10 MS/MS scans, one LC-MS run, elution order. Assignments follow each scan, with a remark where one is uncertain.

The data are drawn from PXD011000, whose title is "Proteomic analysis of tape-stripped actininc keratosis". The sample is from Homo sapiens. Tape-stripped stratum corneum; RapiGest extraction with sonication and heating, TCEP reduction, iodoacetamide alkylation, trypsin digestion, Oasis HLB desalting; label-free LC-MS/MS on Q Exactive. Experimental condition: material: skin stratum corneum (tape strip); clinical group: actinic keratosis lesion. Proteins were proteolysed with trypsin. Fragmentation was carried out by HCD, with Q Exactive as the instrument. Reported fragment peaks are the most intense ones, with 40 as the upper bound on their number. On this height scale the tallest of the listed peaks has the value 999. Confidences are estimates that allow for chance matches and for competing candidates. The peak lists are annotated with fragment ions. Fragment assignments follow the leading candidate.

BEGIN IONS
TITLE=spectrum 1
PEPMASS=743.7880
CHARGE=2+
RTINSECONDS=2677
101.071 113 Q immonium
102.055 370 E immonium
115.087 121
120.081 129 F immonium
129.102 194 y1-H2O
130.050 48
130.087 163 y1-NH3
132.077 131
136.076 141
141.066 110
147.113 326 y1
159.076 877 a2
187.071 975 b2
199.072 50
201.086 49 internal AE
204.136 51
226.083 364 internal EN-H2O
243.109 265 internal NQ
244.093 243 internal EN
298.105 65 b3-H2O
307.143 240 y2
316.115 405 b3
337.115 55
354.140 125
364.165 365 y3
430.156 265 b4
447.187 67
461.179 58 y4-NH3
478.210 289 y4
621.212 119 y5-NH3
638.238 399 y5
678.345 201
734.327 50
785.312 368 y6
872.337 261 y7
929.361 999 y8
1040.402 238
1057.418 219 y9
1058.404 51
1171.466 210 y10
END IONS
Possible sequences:
1) DAENQGSFC(cam)NGC(cam)K, probability 99%
Modifications: carbamidomethylation on C9 and carbamidomethylation on C12; Precursor mass error: +0.1 ppm; Protein match: Proactivator polypeptide-like 1 (PSAPL1, Q6NUJ1); Protein positions: 388-400

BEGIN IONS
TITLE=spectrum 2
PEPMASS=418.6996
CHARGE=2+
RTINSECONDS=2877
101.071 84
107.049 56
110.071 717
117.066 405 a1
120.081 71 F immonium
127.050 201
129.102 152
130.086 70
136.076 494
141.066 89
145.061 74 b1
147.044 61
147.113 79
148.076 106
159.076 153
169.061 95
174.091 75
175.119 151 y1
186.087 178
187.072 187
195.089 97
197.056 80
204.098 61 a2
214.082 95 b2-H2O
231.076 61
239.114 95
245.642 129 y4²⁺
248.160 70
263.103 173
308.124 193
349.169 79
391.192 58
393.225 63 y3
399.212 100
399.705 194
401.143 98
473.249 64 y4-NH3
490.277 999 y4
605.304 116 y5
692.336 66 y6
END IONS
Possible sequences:
1) (cam)-SSDPAFR, probability 90%
Modifications: carbamidomethylation on the N-terminus; Precursor mass error: +2.6 ppm; Protein match: Desmocollin-1 (DSC1, Q08554); Protein positions: 64-70

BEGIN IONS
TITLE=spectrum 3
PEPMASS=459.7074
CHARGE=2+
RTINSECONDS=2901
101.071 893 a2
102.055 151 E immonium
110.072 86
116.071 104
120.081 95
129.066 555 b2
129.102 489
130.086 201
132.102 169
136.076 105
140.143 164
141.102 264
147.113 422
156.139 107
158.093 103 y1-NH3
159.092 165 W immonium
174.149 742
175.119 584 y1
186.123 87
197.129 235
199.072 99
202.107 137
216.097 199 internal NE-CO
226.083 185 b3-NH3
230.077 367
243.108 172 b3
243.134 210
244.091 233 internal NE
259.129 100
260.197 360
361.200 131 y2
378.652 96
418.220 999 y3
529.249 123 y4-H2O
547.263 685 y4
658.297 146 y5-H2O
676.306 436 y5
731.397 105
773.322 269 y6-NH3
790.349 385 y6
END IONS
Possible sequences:
1) GANEEGWR, probability 99%
Modifications: none; Precursor mass error: +1.2 ppm; Protein match: Cathepsin L2 (CTSV, O60911); Protein positions: 41-48

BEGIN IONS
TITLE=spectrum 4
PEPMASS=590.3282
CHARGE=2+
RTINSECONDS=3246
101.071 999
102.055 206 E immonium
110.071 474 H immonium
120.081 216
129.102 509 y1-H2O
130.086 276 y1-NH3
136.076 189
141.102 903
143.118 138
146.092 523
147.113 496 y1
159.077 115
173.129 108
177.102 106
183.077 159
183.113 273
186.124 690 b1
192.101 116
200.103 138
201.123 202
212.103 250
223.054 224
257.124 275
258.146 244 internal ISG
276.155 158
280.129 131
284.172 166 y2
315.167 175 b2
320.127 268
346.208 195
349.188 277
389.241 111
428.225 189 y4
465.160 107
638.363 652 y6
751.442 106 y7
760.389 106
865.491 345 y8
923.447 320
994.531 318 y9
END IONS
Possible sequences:
1) (cam)-KENLPISGHK, probability 85%
2) another sequence or form, probability 15%
Modifications: carbamidomethylation on the N-terminus; Precursor mass error: +0.9 ppm; Protein match: Filaggrin (FLG, P20930); Protein positions: 91-100

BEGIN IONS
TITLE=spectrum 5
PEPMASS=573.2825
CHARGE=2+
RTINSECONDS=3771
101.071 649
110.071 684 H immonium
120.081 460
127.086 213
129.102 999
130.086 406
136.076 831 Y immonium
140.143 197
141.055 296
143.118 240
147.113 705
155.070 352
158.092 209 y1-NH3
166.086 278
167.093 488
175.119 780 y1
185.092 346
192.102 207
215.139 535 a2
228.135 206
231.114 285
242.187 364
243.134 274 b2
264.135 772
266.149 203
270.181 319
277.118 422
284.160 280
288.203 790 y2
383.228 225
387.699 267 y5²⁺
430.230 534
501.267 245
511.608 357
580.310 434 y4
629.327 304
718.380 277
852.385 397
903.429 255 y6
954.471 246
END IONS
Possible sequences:
1) LEEH(cam)YELR, probability 75%
2) another sequence or form, probability 25%

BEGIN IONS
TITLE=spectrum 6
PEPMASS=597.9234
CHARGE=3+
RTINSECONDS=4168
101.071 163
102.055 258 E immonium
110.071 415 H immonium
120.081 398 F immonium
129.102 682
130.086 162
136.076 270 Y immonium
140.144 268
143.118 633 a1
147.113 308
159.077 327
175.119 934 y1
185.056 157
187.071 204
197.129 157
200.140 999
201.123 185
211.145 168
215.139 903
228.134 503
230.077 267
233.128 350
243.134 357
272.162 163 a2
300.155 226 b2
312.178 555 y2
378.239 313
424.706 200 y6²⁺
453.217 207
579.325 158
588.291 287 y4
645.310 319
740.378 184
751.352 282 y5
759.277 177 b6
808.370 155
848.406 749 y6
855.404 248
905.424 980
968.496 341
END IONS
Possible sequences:
1) (cam)-IEDDNDNAPYFEHR, probability 30%
2) another sequence or form, probability 70%

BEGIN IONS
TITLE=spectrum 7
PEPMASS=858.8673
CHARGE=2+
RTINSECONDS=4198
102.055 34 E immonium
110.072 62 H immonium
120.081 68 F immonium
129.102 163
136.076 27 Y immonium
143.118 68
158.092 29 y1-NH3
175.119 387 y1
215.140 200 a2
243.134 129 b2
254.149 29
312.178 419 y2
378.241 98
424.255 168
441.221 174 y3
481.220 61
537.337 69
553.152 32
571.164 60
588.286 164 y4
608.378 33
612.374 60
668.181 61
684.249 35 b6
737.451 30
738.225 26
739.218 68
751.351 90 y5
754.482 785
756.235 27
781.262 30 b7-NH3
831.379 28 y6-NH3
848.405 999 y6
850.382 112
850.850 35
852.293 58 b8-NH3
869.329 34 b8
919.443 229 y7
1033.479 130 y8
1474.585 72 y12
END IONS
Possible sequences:
1) IED(-h2o)DNDNAPYFEHR, probability 35%
2) IEDDND(-h2o)NAPYFEHR, probability 25%
3) IEDD(-h2o)NDNAPYFEHR, probability 25%
Too few site-determining ions to place the modification firmly.
Protein match: Desmocollin-1 (DSC1, Q08554); Protein positions: 232-245

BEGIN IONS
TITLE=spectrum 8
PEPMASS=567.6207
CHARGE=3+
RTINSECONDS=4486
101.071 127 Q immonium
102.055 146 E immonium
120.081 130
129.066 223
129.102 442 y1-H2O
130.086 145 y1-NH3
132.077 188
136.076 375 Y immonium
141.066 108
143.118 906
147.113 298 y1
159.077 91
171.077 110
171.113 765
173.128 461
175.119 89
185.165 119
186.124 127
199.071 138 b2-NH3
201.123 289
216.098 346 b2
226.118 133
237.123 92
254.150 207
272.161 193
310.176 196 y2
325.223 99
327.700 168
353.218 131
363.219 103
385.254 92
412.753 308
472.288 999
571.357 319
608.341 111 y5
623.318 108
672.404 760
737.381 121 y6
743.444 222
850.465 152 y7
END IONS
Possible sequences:
1) TNE(cam)TYGKLEAVQYK, probability 20%
2) (cam)-TNETYGKLEAVQYK, probability 10%
3) TNETYGK(cam)LEAVQYK, probability 5%
4) another sequence or form, probability 65%
Too few site-determining ions to place the modification firmly.

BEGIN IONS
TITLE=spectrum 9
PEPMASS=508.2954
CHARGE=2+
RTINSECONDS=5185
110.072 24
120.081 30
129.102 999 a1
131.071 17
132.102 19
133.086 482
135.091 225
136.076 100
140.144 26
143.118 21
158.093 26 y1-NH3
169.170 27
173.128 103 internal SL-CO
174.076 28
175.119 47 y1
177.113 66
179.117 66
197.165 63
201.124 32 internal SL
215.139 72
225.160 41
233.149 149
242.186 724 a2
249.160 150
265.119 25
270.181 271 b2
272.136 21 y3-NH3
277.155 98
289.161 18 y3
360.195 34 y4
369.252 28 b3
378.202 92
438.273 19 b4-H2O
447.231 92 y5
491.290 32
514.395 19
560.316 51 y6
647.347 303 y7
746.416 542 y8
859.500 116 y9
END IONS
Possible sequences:
1) (cam)-VLVSLSAGGR, probability 85%
2) another sequence or form, probability 15%
Modifications: carbamidomethylation on the N-terminus; Precursor mass error: -5.8 ppm; Protein match: Annexin A4 (ANXA4, P09525); Protein positions: 151-160

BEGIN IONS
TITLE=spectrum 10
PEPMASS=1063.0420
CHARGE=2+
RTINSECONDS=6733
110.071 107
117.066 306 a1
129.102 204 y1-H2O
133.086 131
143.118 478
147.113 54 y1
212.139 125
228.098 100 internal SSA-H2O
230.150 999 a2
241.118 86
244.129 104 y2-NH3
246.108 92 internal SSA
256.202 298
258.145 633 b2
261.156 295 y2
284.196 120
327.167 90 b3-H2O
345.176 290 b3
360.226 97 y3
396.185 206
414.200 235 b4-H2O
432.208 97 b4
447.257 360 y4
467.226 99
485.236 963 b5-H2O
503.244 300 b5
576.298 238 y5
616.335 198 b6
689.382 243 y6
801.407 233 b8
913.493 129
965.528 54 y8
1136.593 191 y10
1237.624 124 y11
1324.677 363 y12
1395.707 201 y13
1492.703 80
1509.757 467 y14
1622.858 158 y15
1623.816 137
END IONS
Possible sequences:
1) (cam)-SLSSAINASTGNYLLESVNK, probability 60%
2) another sequence or form, probability 40%